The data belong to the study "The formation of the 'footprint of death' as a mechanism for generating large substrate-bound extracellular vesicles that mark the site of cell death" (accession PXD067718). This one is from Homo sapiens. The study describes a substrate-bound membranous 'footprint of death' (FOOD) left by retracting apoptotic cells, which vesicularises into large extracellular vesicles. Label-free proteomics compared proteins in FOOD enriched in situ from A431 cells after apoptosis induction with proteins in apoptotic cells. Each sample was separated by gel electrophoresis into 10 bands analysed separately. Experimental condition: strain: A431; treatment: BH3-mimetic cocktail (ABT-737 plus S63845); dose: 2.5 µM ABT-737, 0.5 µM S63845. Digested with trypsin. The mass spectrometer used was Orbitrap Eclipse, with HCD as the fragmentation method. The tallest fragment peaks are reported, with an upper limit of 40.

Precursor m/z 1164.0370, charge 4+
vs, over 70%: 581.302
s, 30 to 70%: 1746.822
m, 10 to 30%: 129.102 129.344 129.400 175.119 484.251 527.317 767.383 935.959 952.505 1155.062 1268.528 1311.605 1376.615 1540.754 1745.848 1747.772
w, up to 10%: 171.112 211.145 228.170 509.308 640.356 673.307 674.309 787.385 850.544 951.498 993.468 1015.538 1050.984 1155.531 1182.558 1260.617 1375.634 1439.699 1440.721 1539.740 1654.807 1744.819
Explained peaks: 175.12 y1 | 640.36 y5 | 1015.54 y8 | 1268.53 y32³⁺ | 171.11 b2 | 527.32 b5 | 850.54 b8 | 509.31 b5-H2O
Putative peptide: AVVKEPLLPPEDDTRDNVYYYDEEGGGEEDQDFDLSQLHR
ID confidence: weak